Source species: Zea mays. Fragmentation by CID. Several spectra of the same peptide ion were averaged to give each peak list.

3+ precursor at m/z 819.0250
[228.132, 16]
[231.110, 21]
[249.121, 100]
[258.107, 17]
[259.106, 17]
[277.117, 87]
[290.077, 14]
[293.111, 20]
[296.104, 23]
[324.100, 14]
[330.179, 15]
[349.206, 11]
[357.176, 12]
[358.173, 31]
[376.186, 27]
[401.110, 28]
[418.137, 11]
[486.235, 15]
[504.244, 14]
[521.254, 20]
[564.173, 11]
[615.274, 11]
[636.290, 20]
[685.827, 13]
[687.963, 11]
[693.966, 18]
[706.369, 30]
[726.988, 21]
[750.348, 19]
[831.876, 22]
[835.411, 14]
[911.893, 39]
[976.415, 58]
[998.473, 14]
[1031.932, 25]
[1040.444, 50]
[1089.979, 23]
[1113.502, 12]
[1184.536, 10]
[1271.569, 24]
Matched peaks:
349.21: y3 +TTK
521.25: y5 +GD
706.37: y7 +GK
835.41: y8 +E
998.47: y9 +Y
1113.50: y10 +D
636.29: y12++ +SA
685.83: y13++ +V
750.35: y14++ +E
831.88: y15++ +Y
911.89: y16++ +C(+57.02)
976.42: y17++ +E
1040.44: y18++ +Q
693.97: y18+++
1089.98: y19++ +V
726.99: y19+++
277.12: b2 +EF
376.19: b3 +V
504.24: b4 +Q
1031.93: y18-NH3++
259.11: b2-H2O
358.17: b3-H2O
486.24: b4-H2O
615.27: b5-H2O
249.12: a2
228.13: VQ internal
258.11: QE internal
290.08: EC(+57.02) internal
293.11: YE internal
296.10: C(+57.02)Y-CO internal
324.10: C(+57.02)Y internal
357.18: VQE internal
418.14: QEC(+57.02) internal
Best hit: EFVQEC(+57.02)YEVSADYEGKGDTTK, 99%
Mods: carbamidomethylation on C6 | Elemental formula: C105H155N25O41S | Theoretical neutral mass: 2454.0533 Da | Share of listed intensity explained: 87% | Bonds covered: 14 of 20 | Source protein: Phosphoenolpyruvate carboxylase 1 (PEP1, P04711) | Location: 59-79 | Residues the ladder does not order: E1-F2, S10-A11, G15-K16, G17-D18, T19-K21